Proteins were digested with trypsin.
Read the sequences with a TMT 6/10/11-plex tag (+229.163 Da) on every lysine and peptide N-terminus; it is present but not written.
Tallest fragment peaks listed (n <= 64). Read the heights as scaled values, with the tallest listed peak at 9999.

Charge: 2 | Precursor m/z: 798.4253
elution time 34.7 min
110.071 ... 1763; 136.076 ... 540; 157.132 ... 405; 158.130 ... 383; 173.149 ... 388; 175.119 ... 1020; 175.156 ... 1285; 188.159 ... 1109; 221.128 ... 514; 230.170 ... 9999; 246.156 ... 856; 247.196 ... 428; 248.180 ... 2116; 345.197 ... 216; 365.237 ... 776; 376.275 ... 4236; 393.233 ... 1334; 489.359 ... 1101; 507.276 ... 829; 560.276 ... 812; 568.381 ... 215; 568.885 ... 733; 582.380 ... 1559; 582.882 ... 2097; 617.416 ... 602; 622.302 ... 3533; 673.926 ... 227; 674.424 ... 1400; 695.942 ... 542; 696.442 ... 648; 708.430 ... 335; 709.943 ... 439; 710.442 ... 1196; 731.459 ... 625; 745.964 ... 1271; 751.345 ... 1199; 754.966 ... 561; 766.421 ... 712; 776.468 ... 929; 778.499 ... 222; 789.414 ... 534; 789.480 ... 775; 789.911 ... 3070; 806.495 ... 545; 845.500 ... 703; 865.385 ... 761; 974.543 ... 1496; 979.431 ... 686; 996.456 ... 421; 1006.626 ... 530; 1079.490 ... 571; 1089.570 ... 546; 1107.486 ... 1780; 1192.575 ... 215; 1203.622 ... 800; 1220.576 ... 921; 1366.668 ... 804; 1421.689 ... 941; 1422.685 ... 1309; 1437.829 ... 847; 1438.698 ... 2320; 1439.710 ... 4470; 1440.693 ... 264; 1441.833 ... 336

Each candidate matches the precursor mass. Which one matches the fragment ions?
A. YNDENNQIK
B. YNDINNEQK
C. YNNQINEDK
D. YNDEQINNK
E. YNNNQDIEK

Option A. Matched b and y ions by option: 16 for A, 8 for B, 6 for C, 10 for D and 6 for E.

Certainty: 0.99
Peak labels: 136.076 [imm. Y], 230.170 [cleaved tag], 365.237 [a1], 376.275 [y1], 393.233 [b1], 489.359 [y2], 507.276 [b2], 617.416 [y3], 622.302 [b3], 731.459 [y4], 751.345 [b4], 789.414 [precursor-18^2], 789.911 [precursor-17^2], 845.500 [y5], 865.385 [b5], 974.543 [y6], 979.431 [b6], 1079.490 [a7], 1089.570 [y7], 1107.486 [b7], 1192.575 [a8], 1203.622 [y8], 1220.576 [b8]